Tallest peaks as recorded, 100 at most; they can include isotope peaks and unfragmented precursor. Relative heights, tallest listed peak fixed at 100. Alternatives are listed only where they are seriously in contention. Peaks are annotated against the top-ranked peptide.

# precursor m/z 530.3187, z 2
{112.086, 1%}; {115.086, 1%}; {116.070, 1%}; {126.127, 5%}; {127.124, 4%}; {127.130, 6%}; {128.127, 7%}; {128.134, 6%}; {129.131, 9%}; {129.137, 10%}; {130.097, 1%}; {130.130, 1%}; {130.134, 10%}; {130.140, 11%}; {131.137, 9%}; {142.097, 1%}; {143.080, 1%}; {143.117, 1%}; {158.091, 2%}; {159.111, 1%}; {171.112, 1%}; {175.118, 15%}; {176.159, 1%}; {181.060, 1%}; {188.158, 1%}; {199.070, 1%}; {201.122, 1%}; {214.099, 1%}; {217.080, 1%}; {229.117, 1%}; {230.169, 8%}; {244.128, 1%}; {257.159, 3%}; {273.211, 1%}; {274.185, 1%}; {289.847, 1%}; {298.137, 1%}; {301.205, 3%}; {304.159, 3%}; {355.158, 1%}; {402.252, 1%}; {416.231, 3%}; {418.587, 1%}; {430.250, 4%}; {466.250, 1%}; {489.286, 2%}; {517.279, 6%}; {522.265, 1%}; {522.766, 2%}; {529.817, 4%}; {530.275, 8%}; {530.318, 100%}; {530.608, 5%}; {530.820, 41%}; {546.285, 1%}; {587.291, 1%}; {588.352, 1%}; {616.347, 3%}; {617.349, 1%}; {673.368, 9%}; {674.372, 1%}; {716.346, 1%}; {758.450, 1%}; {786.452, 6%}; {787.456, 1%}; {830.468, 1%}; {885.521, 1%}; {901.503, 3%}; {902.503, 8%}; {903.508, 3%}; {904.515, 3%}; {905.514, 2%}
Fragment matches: 112.09 -> imm(R-NH3), 126.13 -> reporter, 127.12 -> reporter, 127.13 -> reporter, 128.13 -> reporter, 128.13 -> reporter, 129.13 -> reporter, 129.14 -> reporter, 130.13 -> reporter, 130.13 -> reporter, 130.14 -> reporter, 131.14 -> reporter, 143.12 -> internal GI-CO, 158.09 -> y1-NH3, 171.11 -> internal GI, 175.12 -> y1, 199.07 -> internal ES-H2O, 217.08 -> internal ES, 230.17 -> tag ion, 244.13 -> internal SVG, 257.16 -> y2-NH3, 273.21 -> a1, 274.19 -> y2, 301.21 -> b1, 402.25 -> a2, 430.25 -> b2, 489.29 -> a3, 517.28 -> b3, 530.32 -> p++, 530.82 -> p++ iso1, 588.35 -> a4, 616.35 -> b4, 617.35 -> b4 iso1, 673.37 -> b5, 674.37 -> b5 iso1, 786.45 -> b6, 787.46 -> b6 iso1, 885.52 -> b7
Likeliest peptide: (tmt)-AESVGIVR, 99%
PTMs: a TMT 6/10/11-plex tag on the N-terminus; Molecular formula: C43[13C]4H83N12[15N]O14; Monoisotopic mass: 1058.6287 Da; Neutral mass: 1058.623 Da; Order not shown by the fragments: none

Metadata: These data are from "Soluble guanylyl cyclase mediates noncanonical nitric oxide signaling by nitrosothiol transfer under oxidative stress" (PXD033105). Species listed for the study: Mus musculus and Rattus norvegicus. Proteolytic enzyme: trypsin. Instrument used: Q Exactive HF.